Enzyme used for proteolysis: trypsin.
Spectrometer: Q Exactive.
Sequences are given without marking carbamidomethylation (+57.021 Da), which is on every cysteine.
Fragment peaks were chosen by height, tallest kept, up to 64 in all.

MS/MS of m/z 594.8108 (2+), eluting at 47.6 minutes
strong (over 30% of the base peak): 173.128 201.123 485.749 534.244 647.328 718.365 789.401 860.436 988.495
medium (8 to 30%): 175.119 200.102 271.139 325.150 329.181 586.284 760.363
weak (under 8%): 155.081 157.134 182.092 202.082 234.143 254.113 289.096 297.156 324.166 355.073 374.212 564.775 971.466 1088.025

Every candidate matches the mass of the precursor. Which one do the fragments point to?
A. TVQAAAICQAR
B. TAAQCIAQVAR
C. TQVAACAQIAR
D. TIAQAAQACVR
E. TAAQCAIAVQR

Which one? A, TVQAAAICQAR. Matched fragment ions of the b and y series: 11 for A, 1 for B, 5 for C, 1 for D and 1 for E.

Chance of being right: 99%
Assigned peaks:
ion	m/z
a2	173.128
y8	860.436
y7	789.401
y9	988.495
y6	718.365
y4	534.244
y5	647.328
b2	201.123
internal QA	200.102
b3	329.181
y1	175.119
internal QAA	271.139
y9-NH3	971.466
y5++	324.166
internal CQ	289.096
y3	374.212